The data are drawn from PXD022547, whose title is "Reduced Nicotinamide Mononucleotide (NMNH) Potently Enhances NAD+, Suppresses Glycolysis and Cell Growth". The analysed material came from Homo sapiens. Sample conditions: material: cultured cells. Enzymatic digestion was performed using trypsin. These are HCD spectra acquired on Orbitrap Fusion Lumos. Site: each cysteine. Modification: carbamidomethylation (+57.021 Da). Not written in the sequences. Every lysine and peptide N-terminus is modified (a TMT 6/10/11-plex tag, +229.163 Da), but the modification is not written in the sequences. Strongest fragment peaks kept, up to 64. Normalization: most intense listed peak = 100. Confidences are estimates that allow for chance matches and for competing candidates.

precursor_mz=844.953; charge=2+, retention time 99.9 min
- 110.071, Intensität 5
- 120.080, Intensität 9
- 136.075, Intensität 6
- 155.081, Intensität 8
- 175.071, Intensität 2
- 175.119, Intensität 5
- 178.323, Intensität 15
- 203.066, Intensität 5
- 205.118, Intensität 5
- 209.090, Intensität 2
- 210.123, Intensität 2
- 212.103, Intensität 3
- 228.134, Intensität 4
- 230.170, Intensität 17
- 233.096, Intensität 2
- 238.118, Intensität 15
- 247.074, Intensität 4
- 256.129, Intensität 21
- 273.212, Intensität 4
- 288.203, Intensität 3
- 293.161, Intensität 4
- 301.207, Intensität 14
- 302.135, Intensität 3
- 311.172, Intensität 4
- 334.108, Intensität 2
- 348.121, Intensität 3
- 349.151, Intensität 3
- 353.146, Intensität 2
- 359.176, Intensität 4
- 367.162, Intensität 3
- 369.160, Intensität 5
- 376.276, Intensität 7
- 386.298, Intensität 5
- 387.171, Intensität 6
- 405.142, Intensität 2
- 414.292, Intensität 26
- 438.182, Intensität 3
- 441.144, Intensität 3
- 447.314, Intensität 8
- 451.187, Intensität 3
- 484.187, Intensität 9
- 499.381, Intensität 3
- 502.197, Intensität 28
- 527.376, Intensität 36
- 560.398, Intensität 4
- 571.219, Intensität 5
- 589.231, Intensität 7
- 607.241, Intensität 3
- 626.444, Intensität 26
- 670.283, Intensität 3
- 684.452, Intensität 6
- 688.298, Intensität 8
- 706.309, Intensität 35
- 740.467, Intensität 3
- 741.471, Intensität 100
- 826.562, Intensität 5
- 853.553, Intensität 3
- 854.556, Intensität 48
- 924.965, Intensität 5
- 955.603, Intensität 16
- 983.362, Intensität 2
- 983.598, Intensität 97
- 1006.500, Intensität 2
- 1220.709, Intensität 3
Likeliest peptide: AILVDLEPGTMDSV - 0.99
Modifications: only the fixed ones
Monoisotopic mass: 1687.8905 Da
Explained intensity: 79%
Backbone bonds with an ion: 9 of 13
Precursor neutral mass: 1687.891 Da
Peak annotations: 155.08 is internal PG; 175.07 is internal DS-CO; 203.07 is internal DS; 205.12 is y2; 230.17 is tag ion; 233.10 is internal TM; 238.12 is internal PGT-H2O; 247.07 is internal MD; 256.13 is internal PGT; 273.21 is a1; 301.21 is b1; 302.14 is y3-H2O; 334.11 is internal MDS; 348.12 is internal TMD; 386.30 is a2; 387.17 is internal PGTM; 405.14 is internal GTMD; 414.29 is b2; 451.19 is y4; 499.38 is a3; 502.20 is internal PGTMD; 527.38 is b3; 589.23 is internal PGTMDS; 626.44 is b4; 688.30 is y7-H2O; 706.31 is y7; 741.47 is b5; 826.56 is a6; 854.56 is b6; 955.60 is a7; 983.60 is b7; 1220.71 is b10-H2O